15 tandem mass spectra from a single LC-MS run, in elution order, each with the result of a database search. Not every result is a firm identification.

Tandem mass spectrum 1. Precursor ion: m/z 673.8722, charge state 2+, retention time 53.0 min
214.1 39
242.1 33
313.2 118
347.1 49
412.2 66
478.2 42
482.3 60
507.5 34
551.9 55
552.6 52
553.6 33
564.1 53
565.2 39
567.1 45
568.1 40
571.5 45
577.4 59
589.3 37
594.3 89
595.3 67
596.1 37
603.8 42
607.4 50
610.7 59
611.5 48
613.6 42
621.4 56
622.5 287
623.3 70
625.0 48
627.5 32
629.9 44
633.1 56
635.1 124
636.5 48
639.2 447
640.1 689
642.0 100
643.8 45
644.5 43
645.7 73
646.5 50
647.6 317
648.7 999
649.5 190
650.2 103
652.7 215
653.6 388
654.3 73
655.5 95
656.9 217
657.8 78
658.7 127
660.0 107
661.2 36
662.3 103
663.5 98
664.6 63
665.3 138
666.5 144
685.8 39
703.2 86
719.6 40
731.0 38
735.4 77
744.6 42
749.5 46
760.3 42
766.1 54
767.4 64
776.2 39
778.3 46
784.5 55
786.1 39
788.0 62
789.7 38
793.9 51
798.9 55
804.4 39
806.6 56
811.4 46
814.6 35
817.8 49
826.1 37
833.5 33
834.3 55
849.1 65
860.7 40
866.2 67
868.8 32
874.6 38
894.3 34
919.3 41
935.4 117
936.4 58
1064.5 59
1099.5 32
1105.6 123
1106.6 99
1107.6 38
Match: (+57.02)-AIAVTVQEMVTK
Conf.: 35%
Competing matches: anything else (confidence 65%)
Matched peaks:
347.1	y3
478.2	y4
607.4	y5
735.4	y6
935.4	y8
1105.6	y10
242.1	b2
313.2	b3
412.2	b4
1099.5	b10
589.3	y5-H2O
594.3	b6-H2O
214.1	a2
936.4	y8 13C
1106.6	y10 13C

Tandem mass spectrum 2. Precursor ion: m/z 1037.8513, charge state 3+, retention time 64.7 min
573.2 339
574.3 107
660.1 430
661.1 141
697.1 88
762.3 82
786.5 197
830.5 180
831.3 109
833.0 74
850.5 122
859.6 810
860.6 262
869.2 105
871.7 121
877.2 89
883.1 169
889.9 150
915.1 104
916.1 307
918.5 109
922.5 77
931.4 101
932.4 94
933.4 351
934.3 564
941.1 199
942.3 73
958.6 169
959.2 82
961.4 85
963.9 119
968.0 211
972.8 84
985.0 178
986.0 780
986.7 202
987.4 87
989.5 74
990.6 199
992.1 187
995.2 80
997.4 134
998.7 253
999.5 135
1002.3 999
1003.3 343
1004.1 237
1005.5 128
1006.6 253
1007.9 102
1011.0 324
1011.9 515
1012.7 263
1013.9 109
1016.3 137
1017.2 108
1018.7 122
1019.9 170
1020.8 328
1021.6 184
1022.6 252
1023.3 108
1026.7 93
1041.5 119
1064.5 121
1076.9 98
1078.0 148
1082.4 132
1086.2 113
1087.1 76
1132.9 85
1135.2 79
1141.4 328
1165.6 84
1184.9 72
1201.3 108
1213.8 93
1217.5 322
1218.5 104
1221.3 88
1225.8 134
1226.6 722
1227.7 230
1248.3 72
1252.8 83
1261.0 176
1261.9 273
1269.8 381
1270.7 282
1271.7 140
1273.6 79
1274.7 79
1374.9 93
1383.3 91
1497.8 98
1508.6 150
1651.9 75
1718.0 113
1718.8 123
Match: GNNILIVAHASSLEAC(+57.02)TC(+57.02)QLQGLSPQNSK isolated at M+1
Conf.: 20%
Competing matches: GNN(+0.98)ILIVAHASSLEAC(+57.02)TC(+57.02)QLQGLSPQNSK (confidence 10%); GN(+0.98)NILIVAHASSLEAC(+57.02)TC(+57.02)QLQGLSPQNSK (confidence 10%); anything else (confidence 60%)
Matched peaks for the first candidate:
573.2	y5
660.1	y6
830.5	y8
1011.0	y18++
1020.8	b19++
1076.9	b20++
1141.4	b21++
1269.8	b24++
1184.9	y22-H2O++
1273.6	b13-NH3
574.3	y5 13C
661.1	y6 13C
831.3	y8 13C
1274.7	b13-NH3 13C

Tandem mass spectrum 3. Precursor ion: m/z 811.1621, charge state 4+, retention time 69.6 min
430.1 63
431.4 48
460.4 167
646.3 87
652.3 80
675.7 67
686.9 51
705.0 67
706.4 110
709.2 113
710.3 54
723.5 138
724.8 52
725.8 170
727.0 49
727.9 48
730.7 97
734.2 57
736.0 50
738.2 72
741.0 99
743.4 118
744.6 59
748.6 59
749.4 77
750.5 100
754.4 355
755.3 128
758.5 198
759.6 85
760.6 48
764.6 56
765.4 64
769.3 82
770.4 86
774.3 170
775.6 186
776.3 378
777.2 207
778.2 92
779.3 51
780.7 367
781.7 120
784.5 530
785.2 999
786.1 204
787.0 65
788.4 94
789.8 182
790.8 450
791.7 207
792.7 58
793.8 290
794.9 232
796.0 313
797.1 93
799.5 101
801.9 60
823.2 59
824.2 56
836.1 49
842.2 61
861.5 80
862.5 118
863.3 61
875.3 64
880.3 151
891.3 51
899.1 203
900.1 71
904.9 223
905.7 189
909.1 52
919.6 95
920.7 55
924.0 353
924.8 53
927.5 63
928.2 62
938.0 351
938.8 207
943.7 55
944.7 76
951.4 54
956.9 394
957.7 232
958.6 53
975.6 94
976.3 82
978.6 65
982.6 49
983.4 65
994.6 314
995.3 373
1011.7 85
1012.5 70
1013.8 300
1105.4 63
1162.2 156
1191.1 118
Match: FILREDPAYLHYYDPAGGEDPLGAVH(+57.02)LR
Conf.: 35%
Competing matches: anything else (confidence 65%)
Matched peaks:
652.3	y5
709.2	y6
919.6	y8
460.4	y8++
723.5	y14++
780.7	y15++
862.5	y16++
956.9	y25+++
994.6	y26+++
774.3	b6
899.1	b14++
1011.7	b17++
1162.2	b20++
710.3	y6 13C
920.7	y8 13C

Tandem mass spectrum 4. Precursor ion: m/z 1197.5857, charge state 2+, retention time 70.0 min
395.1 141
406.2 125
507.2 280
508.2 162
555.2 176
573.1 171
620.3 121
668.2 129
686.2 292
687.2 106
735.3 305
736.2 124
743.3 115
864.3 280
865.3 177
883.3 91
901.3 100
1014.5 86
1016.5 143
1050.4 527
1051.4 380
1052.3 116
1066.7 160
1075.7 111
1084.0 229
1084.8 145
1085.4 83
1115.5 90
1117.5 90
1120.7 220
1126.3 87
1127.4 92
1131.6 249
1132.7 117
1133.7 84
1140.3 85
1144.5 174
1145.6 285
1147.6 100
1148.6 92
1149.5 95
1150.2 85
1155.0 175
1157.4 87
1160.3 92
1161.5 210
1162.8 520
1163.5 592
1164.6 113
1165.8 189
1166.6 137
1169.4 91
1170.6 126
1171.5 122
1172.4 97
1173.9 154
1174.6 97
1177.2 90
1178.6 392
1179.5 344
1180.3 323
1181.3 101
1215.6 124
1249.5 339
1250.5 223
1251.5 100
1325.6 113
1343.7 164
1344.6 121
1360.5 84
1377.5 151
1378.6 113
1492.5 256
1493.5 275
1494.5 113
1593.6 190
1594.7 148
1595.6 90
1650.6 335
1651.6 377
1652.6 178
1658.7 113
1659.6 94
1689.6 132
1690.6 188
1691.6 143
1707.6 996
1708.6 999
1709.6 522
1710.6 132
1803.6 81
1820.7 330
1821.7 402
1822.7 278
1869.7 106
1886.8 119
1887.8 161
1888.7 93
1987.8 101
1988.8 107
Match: LLC(+57.02)SVIGGTDQAQWEDITGTTK isolated at M+1
Conf.: 90%
Monoisotopic mass: 2392.1580 Da
Matched peaks:
406.2	y4
507.2	y5
620.3	y6
735.3	y7
864.3	y8
1050.4	y9
1178.6	y10
1249.5	y11
1377.5	y12
1492.5	y13
1593.6	y14
1650.6	y15
1707.6	y16
1820.7	y17
1084.0	y20++
573.1	b5
686.2	b6
743.3	b7
901.3	b9
1016.5	b10
1144.5	b11
1215.6	b12
1343.7	b13
1658.7	b15
1886.8	b17
1987.8	b18
1360.5	y12-NH3
1690.6	y16-NH3
555.2	b5-H2O
668.2	b6-H2O
883.3	b9-H2O
1127.4	b11-NH3
1325.6	b13-H2O
1869.7	b17-NH3
687.2	b6 13C
736.2	y7 13C
865.3	y8 13C
1051.4	y9 13C
1179.5	y10 13C
1250.5	y11 13C
1344.6	b13 13C
1378.6	y12 13C
1493.5	y13 13C
1594.7	y14 13C
1651.6	y15 13C
1659.6	b15 13C
1691.6	y16-NH3 13C
1708.6	y16 13C
1821.7	y17 13C
1887.8	b17 13C
1988.8	b18 13C

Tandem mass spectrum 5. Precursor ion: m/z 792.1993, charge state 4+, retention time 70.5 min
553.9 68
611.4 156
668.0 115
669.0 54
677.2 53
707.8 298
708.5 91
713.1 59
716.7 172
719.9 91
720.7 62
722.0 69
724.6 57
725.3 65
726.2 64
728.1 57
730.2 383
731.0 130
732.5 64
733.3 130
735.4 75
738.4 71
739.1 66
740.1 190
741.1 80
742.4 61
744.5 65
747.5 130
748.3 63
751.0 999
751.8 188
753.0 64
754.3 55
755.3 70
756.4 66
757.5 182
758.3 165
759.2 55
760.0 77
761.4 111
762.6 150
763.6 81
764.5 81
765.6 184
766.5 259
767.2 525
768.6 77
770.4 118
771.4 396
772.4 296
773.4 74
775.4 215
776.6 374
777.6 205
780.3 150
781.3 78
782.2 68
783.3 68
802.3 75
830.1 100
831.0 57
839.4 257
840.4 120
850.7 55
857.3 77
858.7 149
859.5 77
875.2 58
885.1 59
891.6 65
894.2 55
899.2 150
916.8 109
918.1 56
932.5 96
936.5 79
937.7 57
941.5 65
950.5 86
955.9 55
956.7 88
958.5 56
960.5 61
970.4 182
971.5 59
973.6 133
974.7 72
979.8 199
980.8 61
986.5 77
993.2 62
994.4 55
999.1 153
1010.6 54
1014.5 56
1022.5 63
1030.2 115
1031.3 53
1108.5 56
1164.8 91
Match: (+57.02)-IEASRNELHNLLDKPQLQGIPVLVLGNK
Conf.: 70%
Competing matches: IE(+57.02)ASRNELHNLLDKPQLQGIPVLVLGNK (confidence 5%); IEASRNE(+57.02)LHNLLDKPQLQGIPVLVLGNK (confidence 5%); anything else (confidence 20%)
Positional isomers that this scan does not fully resolve.
Matched peaks for the first candidate:
742.4	y7
916.8	y17++
1030.2	y19++
970.4	b8
668.0	b11++
776.6	b20+++
611.4	b10++ or y17+++
839.4	y8 or b7-H2O
971.5	b8 13C

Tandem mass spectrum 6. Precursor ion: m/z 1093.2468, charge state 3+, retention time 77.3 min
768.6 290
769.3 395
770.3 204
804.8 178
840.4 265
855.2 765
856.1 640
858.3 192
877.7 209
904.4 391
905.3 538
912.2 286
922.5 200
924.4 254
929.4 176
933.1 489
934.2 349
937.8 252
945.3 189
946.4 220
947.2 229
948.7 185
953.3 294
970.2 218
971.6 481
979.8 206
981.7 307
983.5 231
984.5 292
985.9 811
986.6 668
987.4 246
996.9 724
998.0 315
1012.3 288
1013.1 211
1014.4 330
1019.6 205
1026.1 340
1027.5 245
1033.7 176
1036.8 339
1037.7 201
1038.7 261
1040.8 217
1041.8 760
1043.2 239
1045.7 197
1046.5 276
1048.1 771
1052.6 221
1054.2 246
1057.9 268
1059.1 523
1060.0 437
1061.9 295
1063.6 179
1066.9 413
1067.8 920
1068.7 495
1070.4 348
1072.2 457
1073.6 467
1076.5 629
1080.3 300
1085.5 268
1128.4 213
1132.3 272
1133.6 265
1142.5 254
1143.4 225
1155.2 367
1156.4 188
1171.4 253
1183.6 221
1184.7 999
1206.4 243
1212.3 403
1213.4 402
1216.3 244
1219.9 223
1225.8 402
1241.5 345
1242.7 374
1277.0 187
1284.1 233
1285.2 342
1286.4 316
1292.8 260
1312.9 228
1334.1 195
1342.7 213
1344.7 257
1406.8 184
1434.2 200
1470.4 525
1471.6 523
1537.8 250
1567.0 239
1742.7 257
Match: KNIILEEGKE(+57.02)ILVGDVGQTVDDPYTTFVK
Conf.: 10%
Competing matches: KNIILEEGK(+57.02)EILVGDVGQTVDDPYTTFVK (confidence 10%); KNIILEEGKEILVGD(+57.02)VGQTVDDPYTTFVK (confidence 10%); anything else (confidence 70%)
Positional isomers that this scan does not fully resolve.
Matched peaks for the first candidate:
855.2	y7
970.2	y8
1085.5	y9
1285.2	y11
1470.4	y13
1033.7	y19++
1284.1	y23++
840.4	b7
904.4	b16++
933.1	b17++
996.9	b18++
1212.3	b22++
953.3	y8-NH3
1286.4	y11 13C
1471.6	y13 13C

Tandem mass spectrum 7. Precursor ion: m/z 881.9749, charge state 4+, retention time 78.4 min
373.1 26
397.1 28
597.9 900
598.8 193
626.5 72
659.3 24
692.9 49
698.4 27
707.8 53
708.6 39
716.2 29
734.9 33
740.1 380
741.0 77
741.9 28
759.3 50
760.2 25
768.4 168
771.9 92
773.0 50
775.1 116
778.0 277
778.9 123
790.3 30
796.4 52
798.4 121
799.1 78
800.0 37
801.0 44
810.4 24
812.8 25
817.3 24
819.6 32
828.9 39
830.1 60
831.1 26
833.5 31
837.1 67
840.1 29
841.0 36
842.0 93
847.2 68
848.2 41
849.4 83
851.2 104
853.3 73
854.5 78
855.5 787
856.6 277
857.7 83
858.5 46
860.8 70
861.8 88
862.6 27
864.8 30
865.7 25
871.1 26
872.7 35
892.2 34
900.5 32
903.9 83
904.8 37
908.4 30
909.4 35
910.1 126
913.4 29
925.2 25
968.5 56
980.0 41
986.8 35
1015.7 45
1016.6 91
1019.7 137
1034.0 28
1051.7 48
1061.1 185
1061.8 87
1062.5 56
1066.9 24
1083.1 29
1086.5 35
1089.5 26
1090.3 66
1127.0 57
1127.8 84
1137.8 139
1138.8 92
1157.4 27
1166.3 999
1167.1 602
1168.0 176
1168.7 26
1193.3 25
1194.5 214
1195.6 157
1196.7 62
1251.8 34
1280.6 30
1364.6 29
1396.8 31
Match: GENLSLVVH(+57.02)GPGDIRLENYPIPELGPNDVLLK
Conf.: 25%
Competing matches: GENLSLVVHGPGDIRLE(+57.02)NYPIPELGPNDVLLK (confidence 15%); (+57.02)-GENLSLVVHGPGDIRLENYPIPELGPNDVLLK (confidence 10%); GENLSLVVHGPGD(+57.02)IRLENYPIPELGPNDVLLK (confidence 10%); anything else (confidence 40%)
Positional isomers that this scan does not fully resolve.
Matched peaks for the first candidate:
373.1	y3
798.4	y7
855.5	y8
968.5	y9
1194.5	y11
597.9	y11++
1061.1	b19++
740.1	b20+++
1166.3	b21++
778.0	b21+++
910.1	b25+++
849.4	b16-NH3++ or b16-H2O++
856.6	y8 13C
1195.6	y11 13C

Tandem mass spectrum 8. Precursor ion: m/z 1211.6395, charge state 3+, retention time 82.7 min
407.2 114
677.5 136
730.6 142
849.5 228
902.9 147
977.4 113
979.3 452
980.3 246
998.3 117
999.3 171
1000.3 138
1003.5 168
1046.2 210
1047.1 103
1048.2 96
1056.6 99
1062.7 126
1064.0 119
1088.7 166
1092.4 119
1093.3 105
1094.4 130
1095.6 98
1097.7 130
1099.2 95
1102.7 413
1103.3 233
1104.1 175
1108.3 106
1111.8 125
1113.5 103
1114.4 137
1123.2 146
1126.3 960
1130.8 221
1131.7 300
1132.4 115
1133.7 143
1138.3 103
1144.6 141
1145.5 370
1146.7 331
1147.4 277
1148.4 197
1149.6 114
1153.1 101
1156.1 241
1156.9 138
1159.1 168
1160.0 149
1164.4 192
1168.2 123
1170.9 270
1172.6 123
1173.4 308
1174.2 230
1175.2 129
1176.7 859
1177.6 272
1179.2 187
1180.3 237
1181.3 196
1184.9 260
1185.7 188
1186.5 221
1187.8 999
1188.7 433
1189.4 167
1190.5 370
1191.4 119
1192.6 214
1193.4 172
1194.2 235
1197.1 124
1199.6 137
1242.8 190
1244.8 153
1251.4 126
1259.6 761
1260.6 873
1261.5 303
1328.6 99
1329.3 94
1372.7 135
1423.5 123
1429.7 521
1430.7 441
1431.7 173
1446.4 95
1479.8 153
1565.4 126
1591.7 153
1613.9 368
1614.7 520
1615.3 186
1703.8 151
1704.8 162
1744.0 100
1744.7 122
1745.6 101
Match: (+57.02)-FAAEEFKVPAATSAIITNDGIGINPAQTAGNVFLK
Conf.: 10%
Competing matches: FAAEE(+57.02)FKVPAATSAIITNDGIGINPAQTAGNVFLK (confidence 5%); FAAE(+57.02)EFKVPAATSAIITNDGIGINPAQTAGNVFLK (confidence 5%); FAAEEFK(+57.02)VPAATSAIITNDGIGINPAQTAGNVFLK (confidence 5%); anything else (confidence 75%)
Positional isomers that this scan does not fully resolve.
Matched peaks for the first candidate:
407.2	y3
677.5	y6
849.5	y8
977.4	y9
1145.5	y11
1259.6	y12
1372.7	y13
1429.7	y14
979.3	b8
1147.4	b10
1703.8	b16
902.9	b17++
1046.2	b20++
1102.7	b21++
1187.8	b23++
1244.8	b24++
1328.6	b26++
1613.9	b32++
1744.0	b34++
980.3	b8 13C
1146.7	y11 13C
1148.4	b10 13C
1430.7	y14 13C
1704.8	b16 13C

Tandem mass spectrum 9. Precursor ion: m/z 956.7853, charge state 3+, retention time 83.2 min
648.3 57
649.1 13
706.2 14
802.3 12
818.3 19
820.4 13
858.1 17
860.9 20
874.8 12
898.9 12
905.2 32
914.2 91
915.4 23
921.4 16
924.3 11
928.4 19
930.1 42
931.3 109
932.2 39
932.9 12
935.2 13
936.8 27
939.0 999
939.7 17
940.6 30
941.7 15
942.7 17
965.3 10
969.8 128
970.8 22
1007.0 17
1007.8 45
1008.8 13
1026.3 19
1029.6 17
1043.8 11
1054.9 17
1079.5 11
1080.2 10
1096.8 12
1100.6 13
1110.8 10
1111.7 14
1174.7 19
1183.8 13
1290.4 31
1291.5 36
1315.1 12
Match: (+57.02)-SSEMNVLIPTEGGDFNEFPVPEQFK
Conf.: 30%
Competing matches: anything else (confidence 70%)
Matched peaks:
648.3	y5
969.8	y17++
931.3	b8
939.0	b17++
914.2	b8-NH3
649.1	y5 13C
915.4	b8-NH3 13C
932.2	b8 13C

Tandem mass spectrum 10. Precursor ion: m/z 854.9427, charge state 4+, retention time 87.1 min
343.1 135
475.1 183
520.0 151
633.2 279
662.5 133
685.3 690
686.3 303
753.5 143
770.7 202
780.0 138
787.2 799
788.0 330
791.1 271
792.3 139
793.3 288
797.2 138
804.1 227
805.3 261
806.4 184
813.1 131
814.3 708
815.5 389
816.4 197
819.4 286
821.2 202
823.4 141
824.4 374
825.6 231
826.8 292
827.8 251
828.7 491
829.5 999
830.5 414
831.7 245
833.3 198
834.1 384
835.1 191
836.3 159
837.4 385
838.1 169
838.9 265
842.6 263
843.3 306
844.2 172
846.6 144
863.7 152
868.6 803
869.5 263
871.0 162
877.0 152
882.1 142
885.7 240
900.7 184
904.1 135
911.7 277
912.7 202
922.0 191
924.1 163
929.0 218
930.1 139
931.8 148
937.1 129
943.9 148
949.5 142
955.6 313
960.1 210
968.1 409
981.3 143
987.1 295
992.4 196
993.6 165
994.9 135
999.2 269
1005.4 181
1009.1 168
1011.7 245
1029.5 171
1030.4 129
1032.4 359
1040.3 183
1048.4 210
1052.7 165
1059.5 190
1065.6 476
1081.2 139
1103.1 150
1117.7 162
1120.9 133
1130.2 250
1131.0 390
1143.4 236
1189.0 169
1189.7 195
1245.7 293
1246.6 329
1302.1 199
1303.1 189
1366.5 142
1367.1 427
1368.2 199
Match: EGISQEALHTQM(+15.99)LTAVQEISH(+57.02)LIEPLASAAR
Conf.: 15%
Competing matches: EGISQEALH(+57.02)TQM(+15.99)LTAVQEISHLIEPLASAAR (confidence 5%); EGISQEALHTQM(+15.99)LTAVQE(+57.02)ISHLIEPLASAAR (confidence 5%); anything else (confidence 75%)
Positional isomers that this scan does not fully resolve.
Matched peaks for the first candidate:
475.1	y5
685.3	y7
814.3	y8
846.6	y15++
931.8	y17++
968.1	y26+++
1189.0	b21++
1245.7	b22++
1302.1	b23++
868.6	b23+++
1367.1	b24++
863.7	b16++ or y23+++
1048.4	b19++ or b10-H2O
686.3	y7 13C
815.5	y8 13C

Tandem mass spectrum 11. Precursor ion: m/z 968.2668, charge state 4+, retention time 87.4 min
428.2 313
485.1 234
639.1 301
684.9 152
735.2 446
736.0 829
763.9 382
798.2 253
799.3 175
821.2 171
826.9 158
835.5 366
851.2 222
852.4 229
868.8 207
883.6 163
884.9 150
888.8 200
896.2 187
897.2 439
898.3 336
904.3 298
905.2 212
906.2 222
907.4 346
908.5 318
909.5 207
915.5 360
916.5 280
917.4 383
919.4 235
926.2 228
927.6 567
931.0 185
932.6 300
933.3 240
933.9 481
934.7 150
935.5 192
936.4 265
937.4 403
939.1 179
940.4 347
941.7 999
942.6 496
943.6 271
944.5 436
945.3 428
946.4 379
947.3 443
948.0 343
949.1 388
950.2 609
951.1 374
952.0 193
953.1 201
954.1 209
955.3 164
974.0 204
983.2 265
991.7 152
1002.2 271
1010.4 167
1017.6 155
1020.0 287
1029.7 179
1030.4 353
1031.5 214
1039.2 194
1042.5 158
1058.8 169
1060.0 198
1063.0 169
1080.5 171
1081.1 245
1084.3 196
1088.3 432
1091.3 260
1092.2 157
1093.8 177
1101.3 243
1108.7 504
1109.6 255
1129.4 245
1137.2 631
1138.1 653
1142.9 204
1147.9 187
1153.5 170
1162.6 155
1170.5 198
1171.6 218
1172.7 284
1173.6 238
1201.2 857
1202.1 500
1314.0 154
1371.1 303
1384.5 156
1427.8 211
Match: unidentified

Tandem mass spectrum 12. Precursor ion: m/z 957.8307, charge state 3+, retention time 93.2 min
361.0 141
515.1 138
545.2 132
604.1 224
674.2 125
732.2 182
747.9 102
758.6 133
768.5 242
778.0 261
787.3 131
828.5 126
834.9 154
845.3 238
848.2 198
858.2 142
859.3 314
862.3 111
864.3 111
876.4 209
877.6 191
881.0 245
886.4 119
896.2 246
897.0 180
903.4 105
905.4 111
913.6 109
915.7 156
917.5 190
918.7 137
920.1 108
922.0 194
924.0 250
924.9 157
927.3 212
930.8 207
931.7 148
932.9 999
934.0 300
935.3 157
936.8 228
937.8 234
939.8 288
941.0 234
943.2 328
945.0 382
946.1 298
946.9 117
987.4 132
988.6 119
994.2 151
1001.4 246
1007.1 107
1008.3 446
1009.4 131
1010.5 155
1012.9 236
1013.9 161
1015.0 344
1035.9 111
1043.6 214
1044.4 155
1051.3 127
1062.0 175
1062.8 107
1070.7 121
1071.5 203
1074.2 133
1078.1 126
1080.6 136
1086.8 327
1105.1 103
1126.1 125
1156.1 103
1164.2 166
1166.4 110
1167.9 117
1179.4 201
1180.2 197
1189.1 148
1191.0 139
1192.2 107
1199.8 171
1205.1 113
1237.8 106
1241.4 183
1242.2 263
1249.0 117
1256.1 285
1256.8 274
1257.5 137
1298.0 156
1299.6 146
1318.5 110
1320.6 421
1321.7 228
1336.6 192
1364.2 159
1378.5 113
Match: (+57.02)-GYLTEQVNQDLPKEVLAELEALEGR
Conf.: 60%
Competing matches: anything else (confidence 40%)
Matched peaks:
361.0	y3
545.2	y5
674.2	y6
787.3	y7
987.4	y9
1062.0	y19++
1126.1	y20++
1241.4	y22++
1298.0	y23++
886.4	b15++
943.2	b16++
1164.2	b20++
1256.1	b22++
1320.6	b23++
1199.8	y11 or b21++

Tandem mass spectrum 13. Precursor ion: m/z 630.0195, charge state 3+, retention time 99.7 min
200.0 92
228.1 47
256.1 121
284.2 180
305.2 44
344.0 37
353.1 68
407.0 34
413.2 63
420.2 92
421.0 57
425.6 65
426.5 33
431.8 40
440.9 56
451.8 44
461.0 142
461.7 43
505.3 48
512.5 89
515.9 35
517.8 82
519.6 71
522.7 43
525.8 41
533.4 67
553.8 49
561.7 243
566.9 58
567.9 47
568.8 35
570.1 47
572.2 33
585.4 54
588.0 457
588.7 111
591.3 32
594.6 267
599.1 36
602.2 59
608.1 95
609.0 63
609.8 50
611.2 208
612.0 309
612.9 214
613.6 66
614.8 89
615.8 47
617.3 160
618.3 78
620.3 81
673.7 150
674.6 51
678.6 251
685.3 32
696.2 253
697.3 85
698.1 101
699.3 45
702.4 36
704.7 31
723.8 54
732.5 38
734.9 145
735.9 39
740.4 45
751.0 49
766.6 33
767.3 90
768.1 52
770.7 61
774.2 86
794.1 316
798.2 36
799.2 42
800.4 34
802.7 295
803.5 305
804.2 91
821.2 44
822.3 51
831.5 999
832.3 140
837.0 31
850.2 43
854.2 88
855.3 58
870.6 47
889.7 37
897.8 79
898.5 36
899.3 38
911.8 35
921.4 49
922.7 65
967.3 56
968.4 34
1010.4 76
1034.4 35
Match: (+57.02)-LLPVLQEALSAYLDSAK
Conf.: 45%
Competing matches: LLPVLQE(+57.02)ALSAYLDSAK (confidence 15%); anything else (confidence 40%)
Positional isomers that this scan does not fully resolve.
Matched peaks for the first candidate:
305.2	y3
420.2	y4
533.4	y5
696.2	y6
767.3	y7
854.2	y8
284.2	b2
921.4	b8
517.8	b9++
561.7	b10++
678.6	b12++
734.9	b13++
200.0	y2-H2O
794.1	y15-H2O++
588.0	b11-H2O++
256.1	a2
697.3	y6 13C
855.3	y8 13C

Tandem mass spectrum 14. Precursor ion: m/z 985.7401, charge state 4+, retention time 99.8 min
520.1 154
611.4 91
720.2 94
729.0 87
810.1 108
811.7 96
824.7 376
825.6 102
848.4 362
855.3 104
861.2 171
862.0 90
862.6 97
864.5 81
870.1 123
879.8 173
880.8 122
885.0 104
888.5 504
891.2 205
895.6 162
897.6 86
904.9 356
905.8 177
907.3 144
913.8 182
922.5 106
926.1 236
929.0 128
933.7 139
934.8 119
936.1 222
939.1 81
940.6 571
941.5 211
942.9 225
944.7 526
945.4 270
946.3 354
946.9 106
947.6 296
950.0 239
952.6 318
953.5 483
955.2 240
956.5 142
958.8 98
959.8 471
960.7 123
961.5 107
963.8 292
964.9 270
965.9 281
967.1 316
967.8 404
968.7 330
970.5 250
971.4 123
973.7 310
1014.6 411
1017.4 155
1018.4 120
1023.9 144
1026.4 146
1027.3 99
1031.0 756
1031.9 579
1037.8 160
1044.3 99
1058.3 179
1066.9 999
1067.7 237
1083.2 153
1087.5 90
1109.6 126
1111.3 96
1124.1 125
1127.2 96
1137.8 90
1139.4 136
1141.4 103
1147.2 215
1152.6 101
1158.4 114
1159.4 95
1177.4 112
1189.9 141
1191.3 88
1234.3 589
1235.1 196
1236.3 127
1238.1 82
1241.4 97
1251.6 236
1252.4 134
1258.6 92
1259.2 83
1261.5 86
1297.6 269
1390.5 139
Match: IQLLEEELDRAQEQLATALQNLE(+57.02)EAEKAADESER
Conf.: 15%
Competing matches: IQLLEEELDRAQEQLATALQNLEE(+57.02)AEKAADESER (confidence 10%); anything else (confidence 75%)
Positional isomers that this scan does not fully resolve.
Matched peaks for the first candidate:
520.1	y4
1234.3	y11
888.5	y15++
944.7	y16++
1031.0	y18++
1066.9	y19++
855.3	b7
848.4	b14++
940.6	b16++
1026.4	b18++
1147.2	b20++
904.9	b15++ or y8
1083.2	b9 or b19++
1251.6	y22++ or b22-H2O++
1235.1	y11 13C

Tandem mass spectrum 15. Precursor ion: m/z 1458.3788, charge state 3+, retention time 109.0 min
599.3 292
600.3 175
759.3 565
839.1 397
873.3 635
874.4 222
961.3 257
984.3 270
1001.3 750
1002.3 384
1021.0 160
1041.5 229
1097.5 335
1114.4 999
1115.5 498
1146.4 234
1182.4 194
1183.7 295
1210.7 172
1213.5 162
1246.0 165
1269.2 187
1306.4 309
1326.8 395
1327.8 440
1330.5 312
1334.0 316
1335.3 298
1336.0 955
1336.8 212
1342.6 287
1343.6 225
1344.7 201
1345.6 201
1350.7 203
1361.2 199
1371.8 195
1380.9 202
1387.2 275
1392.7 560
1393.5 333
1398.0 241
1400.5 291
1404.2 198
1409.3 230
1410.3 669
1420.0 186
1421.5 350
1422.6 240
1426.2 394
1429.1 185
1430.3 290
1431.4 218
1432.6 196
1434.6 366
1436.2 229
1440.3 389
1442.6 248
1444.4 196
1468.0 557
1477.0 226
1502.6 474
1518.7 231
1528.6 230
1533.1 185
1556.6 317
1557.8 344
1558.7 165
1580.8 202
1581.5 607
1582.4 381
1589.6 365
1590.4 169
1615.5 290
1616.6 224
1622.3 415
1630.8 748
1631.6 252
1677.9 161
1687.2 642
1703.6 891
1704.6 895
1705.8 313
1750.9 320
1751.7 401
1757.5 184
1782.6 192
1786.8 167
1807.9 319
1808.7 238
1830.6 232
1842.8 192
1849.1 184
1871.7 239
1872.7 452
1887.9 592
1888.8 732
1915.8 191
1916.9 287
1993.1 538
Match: no confident match

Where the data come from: Proteolysis was carried out with trypsin. Fragmentation method: CID. Fragments were measured at unit resolution, so match them within 0.5 m/z.